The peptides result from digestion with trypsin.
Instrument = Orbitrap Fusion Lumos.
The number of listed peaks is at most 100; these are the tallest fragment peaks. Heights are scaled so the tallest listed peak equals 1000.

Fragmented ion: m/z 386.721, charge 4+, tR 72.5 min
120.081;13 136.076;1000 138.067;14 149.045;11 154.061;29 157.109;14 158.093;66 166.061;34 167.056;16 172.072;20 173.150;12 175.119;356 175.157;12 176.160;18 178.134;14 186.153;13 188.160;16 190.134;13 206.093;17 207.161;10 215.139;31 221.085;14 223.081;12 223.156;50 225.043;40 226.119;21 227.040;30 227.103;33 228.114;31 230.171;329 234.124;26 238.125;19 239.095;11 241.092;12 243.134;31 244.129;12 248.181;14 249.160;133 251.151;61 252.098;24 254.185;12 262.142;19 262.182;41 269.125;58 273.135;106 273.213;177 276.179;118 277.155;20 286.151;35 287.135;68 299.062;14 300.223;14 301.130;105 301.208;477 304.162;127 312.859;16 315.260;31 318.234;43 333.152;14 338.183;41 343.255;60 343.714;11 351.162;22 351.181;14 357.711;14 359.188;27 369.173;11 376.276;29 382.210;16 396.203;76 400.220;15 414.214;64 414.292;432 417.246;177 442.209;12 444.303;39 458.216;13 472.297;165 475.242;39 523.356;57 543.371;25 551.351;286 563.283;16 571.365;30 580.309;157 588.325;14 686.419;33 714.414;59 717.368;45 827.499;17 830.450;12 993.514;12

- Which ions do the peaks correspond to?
  y1+ +R 175.119 | y2+ +E 304.162 | y3+ +I 417.246 | y4+ +Y 580.309 | y5+ +H 717.368 | y5++ 359.188 | y6+ +L 830.450 | y7+ +Y 993.514 | b1+ +(tmt)-A 301.208 | b2+ +I 414.292 | b3+ +H 551.351 | b3++ 276.179 | b4+ +Y 714.414 | b4++ 357.711 | b5+ +L 827.499 | y1-H2O+ 157.109 | y1-NH3+ 158.093 | y2-H2O+ 286.151 | y2-NH3+ 287.135 | y3-NH3+ 400.220 | y4-NH3+ 563.283 | a1+ 273.213 | a3+ 523.356 | a4+ 686.419 | IE-CO internal 215.139 | IH-CO internal 223.156 | IE internal 243.134 | YL-CO internal 249.160 | IH internal 251.151 | HY-CO internal 273.135 | YL internal 277.155 | HY internal 301.130 | IHY internal 414.214 | immonium Y 136.076 | whole tag 230.171

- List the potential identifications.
  (tmt)-AIHYLHYIER
P(correct): 99%

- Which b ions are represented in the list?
  b1, b2, b3, b4 and b5.

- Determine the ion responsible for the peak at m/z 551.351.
  It is b3+ at m/z 551.351: the first 3 residues (AIH), charge 1+.

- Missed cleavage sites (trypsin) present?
  Missed cleavages: none.